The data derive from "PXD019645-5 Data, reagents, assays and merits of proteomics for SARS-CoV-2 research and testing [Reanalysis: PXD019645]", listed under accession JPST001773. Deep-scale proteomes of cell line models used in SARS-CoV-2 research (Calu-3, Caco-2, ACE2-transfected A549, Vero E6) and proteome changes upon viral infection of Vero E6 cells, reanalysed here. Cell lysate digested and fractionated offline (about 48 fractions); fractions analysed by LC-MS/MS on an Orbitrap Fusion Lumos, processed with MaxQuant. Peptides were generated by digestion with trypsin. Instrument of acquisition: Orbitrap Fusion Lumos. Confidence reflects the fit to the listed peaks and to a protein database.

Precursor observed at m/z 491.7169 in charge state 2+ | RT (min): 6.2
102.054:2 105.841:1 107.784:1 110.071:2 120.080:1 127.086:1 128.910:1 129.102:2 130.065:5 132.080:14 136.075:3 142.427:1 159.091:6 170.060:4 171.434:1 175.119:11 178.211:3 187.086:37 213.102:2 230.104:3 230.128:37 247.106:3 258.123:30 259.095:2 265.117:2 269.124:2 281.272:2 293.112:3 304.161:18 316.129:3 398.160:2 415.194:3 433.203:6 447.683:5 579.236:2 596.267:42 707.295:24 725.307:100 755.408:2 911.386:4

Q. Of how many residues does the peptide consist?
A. 7 residues in total.

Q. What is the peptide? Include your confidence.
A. AWEYEER
Est. probability: 99%

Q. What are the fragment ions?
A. 102.05 (immonium E); 136.08 (immonium Y); 159.09 (immonium W); 175.12 (y1); 230.13 (a2); 258.12 (b2); 265.12 (int. EY-CO); 293.11 (int. EY); 304.16 (y2); 316.13 (int. WE); 415.19 (y3-H2O); 433.20 (y3); 447.68 (y6-NH3 2+); 579.24 (y4-NH3); 596.27 (y4); 707.30 (y5-H2O); 725.31 (y5); 911.39 (y6)

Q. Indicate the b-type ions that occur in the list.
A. b2.